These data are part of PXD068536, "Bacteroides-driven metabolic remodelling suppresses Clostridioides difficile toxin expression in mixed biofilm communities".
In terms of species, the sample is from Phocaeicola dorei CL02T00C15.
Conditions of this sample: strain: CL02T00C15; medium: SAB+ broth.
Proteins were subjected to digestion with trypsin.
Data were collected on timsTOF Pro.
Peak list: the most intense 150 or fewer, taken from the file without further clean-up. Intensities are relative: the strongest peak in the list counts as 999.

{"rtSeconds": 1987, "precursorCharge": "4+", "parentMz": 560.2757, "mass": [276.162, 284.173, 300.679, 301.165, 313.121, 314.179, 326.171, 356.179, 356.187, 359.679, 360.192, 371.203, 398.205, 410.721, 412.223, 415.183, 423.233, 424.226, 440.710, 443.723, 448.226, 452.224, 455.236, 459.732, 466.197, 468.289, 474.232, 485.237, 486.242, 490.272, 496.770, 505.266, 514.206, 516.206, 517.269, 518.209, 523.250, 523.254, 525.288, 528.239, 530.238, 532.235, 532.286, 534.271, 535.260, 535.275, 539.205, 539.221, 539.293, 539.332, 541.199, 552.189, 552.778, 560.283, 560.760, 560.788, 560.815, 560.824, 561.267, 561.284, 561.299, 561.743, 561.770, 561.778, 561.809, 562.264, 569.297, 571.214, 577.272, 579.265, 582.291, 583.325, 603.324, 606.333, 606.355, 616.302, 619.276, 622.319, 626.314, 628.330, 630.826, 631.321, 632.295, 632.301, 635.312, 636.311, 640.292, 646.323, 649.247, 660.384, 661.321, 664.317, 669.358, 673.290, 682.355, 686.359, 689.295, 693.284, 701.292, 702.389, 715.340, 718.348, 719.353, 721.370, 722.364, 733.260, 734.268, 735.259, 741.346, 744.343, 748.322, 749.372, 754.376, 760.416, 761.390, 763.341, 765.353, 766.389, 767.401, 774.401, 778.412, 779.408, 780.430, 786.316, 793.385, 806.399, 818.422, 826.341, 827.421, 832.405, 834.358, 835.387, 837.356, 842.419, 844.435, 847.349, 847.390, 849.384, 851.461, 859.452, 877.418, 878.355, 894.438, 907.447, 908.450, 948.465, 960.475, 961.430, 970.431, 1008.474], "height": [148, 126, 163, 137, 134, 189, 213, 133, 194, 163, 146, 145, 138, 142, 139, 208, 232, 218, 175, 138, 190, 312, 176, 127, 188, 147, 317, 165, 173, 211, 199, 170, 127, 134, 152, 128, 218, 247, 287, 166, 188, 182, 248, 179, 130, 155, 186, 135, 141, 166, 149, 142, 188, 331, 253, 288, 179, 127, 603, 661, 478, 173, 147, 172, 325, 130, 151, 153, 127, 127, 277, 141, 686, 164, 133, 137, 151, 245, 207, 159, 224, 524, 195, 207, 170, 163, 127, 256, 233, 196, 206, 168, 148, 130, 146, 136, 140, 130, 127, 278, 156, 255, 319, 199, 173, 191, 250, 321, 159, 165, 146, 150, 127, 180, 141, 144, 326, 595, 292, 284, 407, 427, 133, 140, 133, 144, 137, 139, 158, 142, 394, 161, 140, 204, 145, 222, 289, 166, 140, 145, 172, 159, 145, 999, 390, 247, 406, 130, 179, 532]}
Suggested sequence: IGKPYSGEDPAYIESPYSHK
Estimated probability: 90%
Mods: none
Elemental formula: C102H148N24O33
Calculated mass: 2237.0641 Da
Backbone bonds with an ion: 10 of 19
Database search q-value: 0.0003
Ion assignments:
284.173  y2
359.679  y6(2+)
371.203  y3
474.232  b9(2+)
534.271  y4
631.321  y5
646.323  y11(2+)
686.359  b7-NH3
718.348  y6
832.405  b8
847.390  y7
960.475  y8
961.430  y17-H2O(2+)
970.431  y17(2+)